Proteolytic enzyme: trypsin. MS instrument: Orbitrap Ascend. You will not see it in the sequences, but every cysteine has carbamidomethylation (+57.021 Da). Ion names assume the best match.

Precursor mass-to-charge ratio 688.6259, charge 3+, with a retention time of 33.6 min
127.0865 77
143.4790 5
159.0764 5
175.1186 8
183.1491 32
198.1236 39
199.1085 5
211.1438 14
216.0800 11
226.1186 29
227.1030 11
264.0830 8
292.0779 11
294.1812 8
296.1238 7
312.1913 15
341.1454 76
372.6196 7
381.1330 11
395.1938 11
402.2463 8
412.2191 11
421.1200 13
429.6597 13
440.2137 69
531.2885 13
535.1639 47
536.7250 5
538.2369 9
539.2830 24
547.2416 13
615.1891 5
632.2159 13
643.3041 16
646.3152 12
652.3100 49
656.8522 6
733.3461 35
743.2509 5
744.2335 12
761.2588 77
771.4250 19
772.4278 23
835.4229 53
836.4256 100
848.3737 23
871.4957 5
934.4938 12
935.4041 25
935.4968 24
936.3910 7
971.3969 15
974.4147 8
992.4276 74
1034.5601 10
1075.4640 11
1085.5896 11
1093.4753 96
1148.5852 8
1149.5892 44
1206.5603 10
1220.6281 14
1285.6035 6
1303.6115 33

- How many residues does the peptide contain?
  It has 18 residues.

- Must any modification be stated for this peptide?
  No, there is none to report.

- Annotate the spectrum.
  1093.4753 -> y10 | 761.2588 -> b6 | 341.1454 -> int(ENP) | 992.4276 -> y9 | 652.3100 -> y12++ | 535.1639 -> b4 | 733.3461 -> y6 | 1303.6115 -> y12 | 183.1491 -> int(PI-CO) | 935.4041 -> y8 | 848.3737 -> y7 | 643.3041 -> y12-H2O++ | 312.1913 -> int(PIT) | 971.3969 -> b8 | 211.1438 -> int(PI) | 421.1200 -> b3 | 632.2159 -> b5 | 531.2885 -> y4 | 547.2416 -> y10++ | 744.2335 -> b6-NH3 | 646.3152 -> y5 | 292.0779 -> b2 | 227.1030 -> int(PE) | 1075.4640 -> y10-H2O | 1206.5603 -> y11 | 538.2369 -> y10-H2O++ | 175.1186 -> y1 | 264.0830 -> a2 | 974.4147 -> y9-H2O | 402.2463 -> y3 | 294.1812 -> int(PIT-H2O) | 1285.6035 -> y12-H2O | 199.1085 -> int(PE-CO) | 615.1891 -> b5-NH3 | 743.2509 -> b6-H2O | 159.0764 -> int(TG)

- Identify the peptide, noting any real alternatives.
  CMENPEPITGSDSDENLR 99%

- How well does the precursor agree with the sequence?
  By calculation the m/z is 688.6263, which means an error of -0.6 ppm.

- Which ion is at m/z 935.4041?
  What appears at m/z 935.4041 is y8, namely the last 8 residues (SDSDENLR), charge 1+.

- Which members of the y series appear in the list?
  y1, y3, y4, y5, y6, y7, y8, y9, y10, y11 and y12.

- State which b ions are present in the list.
  b2, b3, b4, b5, b6 and b8.